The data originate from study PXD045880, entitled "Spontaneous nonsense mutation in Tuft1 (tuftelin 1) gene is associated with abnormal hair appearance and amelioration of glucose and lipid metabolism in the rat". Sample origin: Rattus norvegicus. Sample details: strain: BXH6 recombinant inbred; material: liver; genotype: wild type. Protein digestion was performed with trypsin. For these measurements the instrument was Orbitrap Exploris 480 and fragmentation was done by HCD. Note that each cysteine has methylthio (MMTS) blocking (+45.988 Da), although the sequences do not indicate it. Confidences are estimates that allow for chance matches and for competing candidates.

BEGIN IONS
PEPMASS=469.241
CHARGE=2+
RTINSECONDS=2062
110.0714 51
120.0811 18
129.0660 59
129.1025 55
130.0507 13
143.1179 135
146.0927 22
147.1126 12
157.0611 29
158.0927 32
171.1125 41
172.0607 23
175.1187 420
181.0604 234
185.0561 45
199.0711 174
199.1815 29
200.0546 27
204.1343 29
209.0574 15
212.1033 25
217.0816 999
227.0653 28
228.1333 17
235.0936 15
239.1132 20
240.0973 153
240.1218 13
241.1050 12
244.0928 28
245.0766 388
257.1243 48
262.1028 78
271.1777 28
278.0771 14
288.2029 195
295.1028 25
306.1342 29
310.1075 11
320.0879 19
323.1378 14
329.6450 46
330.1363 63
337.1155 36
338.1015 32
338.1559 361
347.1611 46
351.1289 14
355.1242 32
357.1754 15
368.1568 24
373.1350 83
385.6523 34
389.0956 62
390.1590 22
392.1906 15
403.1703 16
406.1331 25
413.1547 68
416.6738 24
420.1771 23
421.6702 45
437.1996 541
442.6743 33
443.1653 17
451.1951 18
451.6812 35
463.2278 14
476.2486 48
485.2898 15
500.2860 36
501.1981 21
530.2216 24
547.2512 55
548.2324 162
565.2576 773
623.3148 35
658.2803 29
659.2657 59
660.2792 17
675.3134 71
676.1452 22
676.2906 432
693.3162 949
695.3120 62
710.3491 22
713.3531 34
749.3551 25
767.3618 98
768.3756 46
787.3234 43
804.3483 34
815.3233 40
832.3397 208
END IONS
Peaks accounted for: y1 +K (147.1126), y2 +G (204.1343), y6 (476.2486), y7 +F (623.3148), y8 +S (710.3491), y9 +G (767.3618), b2 +GL (171.1125), b3 +G (228.1333), y1-H2O (129.1025), y8-NH3 (693.3162), y8-NH3²⁺ (347.1611), y9-H2O (749.3551), a2 (143.1179), immonium F (120.0811)
ID: GLGSFGGGTGK, 95%
Modifications: none | Elemental formula: C40H64N12O14 | Share of listed intensity explained: 18% | Cleavages seen: 6 of 10 | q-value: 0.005 | Protein match: Similar to Macrophage receptor MARCO (Macrophage receptor with collagenous structure) (Marco, A6K7Z9) | Location: 470-480 | Taxon: Rattus norvegicus | Measured neutral mass: 936.467 Da | Order not shown by the fragments: G1-L2, G6-T9